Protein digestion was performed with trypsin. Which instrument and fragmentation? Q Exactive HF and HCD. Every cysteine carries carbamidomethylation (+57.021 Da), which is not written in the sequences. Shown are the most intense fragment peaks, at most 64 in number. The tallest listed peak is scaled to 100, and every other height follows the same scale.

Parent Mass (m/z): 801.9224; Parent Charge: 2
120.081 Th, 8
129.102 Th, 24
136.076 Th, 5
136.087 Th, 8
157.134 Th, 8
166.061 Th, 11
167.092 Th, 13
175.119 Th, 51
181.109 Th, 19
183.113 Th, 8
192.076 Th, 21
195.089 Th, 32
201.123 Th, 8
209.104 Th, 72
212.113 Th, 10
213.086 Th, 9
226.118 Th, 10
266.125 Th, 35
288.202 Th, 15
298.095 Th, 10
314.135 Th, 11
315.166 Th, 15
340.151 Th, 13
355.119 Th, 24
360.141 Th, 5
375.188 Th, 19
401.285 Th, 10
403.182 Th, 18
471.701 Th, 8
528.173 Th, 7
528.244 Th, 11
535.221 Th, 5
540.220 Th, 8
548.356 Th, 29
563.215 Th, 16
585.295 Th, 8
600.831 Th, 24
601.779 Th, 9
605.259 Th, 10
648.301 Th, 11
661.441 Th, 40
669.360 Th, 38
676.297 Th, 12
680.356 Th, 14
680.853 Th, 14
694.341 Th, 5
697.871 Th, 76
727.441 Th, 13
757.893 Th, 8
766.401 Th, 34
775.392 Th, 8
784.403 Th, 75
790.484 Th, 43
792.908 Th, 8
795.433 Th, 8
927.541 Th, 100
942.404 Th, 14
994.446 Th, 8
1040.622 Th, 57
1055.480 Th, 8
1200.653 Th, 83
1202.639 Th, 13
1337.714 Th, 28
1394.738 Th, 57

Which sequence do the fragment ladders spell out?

Given a precursor m/z of 801.9224 and a charge of 2+, the neutral mass equals 1601.830 Da.

Take water plus a proton (19.018) as the start and read the y series from the C-terminus:
y1 175.119: +156.101 = R
y2 288.202: +113.083 = L/I
y3 401.285: +113.083 = L/I
y4 548.356: +147.071 = F
y5 661.441: +113.085 = L/I
y6 790.484: +129.043 = E
y7 927.541: +137.057 = H
y8 1040.622: +113.081 = L/I
y9 1200.653: +160.031 = C(+57.02)
y10 1337.714: +137.061 = H
y11 1394.738: +57.024 = G
MH+ - last y ion: 208.10 = a gap (could be A + H, in either order)

b series (read from the N-terminus; start 1.007, a proton):
b2 209.104: +208.097 = a gap (could be A + H, in either order)
b3 266.125: +57.021 = G
b4 403.182: +137.057 = H
b5 563.215: +160.033 = C(+57.02)
b6 676.297: +113.082 = L/I
b8 942.404: +266.107 = a gap (could be E + H, in either order)
b9 1055.480: +113.076 = L/I

These steps get as far as <gap 208.097>GHCLHELFLLR, leaving the gaps open. Mass does not tell L from I, so L stands for either.

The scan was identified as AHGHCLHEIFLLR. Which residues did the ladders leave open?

208.097 = AH (calculated 208.096)
The peptide's calculated mass is 1601.825 Da.

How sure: 99%
Peak assignments: 120.081 -> Imm-F, 167.092 -> internal HG-CO, 175.119 -> y1, 181.109 -> a2, 195.089 -> internal HG, 209.104 -> b2, 266.125 -> b3, 288.202 -> y2, 298.095 -> internal HC, 355.119 -> internal GHC, 375.188 -> a4, 401.285 -> y3, 403.182 -> b4, 471.701 -> b8(2+), 528.244 -> b9(2+), 535.221 -> a5, 540.220 -> internal CLHE, 548.356 -> y4, 563.215 -> b5, 600.831 -> y9(2+), 601.779 -> b10(2+), 648.301 -> a6, 661.441 -> y5, 669.360 -> y10(2+), 676.297 -> b6, 697.871 -> y11(2+), 757.893 -> y12-NH3(2+), 766.401 -> y12(2+), 790.484 -> y6, 792.908 -> parent-H2O(2+), 927.541 -> y7, 942.404 -> b8, 1040.622 -> y8, 1055.480 -> b9, 1200.653 -> y9, 1337.714 -> y10, 1394.738 -> y11